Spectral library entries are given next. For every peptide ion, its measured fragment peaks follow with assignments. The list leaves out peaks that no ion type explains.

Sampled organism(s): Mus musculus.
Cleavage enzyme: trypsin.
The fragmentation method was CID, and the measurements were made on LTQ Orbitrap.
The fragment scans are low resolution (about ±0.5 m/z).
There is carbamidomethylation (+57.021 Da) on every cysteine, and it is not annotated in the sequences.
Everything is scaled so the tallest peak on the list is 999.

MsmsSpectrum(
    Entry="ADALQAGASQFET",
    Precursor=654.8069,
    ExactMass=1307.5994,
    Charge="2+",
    mz=np.array([258.31, 371.32, 396.33, 499.38, 500.46, 524.32, 552.43, 570.37, 571.32, 593.40, 611.32, 612.37, 645.68, 680.36, 682.44, 698.47, 699.48, 739.43, 740.44, 810.51, 811.48, 913.56, 914.70, 938.55, 939.54, 1060.64, 1061.68, 1189.61]),
    abundance=np.array([91, 223, 108, 670, 194, 132, 100, 558, 125, 242, 980, 327, 998, 154, 162, 999, 456, 457, 164, 781, 394, 224, 97, 373, 145, 136, 100, 125]),
    ion=["b3", "b4", "y3", "b5", "b5 M+1", "y4", "b6-H2O", "b6", "b6 M+1", "y5-H2O", "y5", "y5 M+1", "precursor-H2O 2+", "b8-H2O", "y6", "b8", "b8 M+1", "y7", "y7 M+1", "y8", "y8 M+1", "b10", "b10 M+1", "y9", "y9 M+1", "b11", "b11 M+1", "b12"]
)
Assignment confidence: almost certain